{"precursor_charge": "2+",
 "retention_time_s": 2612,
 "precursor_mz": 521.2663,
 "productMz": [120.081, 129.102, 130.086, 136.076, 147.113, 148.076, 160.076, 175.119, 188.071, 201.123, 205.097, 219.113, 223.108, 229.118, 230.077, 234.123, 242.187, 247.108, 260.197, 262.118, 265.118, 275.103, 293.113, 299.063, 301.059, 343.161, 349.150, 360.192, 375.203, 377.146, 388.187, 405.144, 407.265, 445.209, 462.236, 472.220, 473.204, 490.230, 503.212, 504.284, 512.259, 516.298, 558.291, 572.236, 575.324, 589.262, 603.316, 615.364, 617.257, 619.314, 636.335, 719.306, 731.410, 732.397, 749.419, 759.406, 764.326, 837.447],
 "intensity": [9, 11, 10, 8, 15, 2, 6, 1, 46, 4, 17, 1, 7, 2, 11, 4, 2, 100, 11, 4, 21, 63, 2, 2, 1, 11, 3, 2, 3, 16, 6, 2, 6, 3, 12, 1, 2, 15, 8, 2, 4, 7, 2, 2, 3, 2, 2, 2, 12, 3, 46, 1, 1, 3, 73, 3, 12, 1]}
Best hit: [Acetyl]-SYLDNFIK (confidence 0.99)
Formula: C49H72N10O15
Monoisotopic mass: 1040.5179 Da
Backbone bonds with an ion: 5 of 7
From protein: Serine/threonine-protein kinase PAK 4 (PAK4, O96013)
Location: 319-326
Protein's organism: Homo sapiens
Measured neutral mass: 1040.518 Da
Order not fixed by the main ion series: S1-Y2, D4-N5
Peak identities: imm(F) 120.081 | y1-H2O 129.102 | y1-NH3 130.086 | imm(Y) 136.076 | y1 147.113 | LD-CO internal 201.123 | LD internal 229.118 | DN internal 230.077 | NF-CO internal 234.123 | y2-H2O 242.187 | y2 260.197 | NF internal 262.118 | a2 265.118 | b2-H2O 275.103 | b2 293.113 | LDN internal 343.161 | NFI internal 375.203 | DNF internal 377.146 | b3-H2O 388.187 | y3 407.265 | LDNF internal 490.230 | b4-H2O 503.212 | y4-NH3 504.284 | parent-H2O++ 512.259 | b5-H2O 617.257 | y5-NH3 619.314 | y5 636.335 | y6-H2O 731.410 | y6-NH3 732.397 | y6 749.419 | b6-H2O 764.326

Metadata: Sample organism: Homo sapiens. The peptides result from digestion with trypsin. The technique used to fragment the peptides was HCD.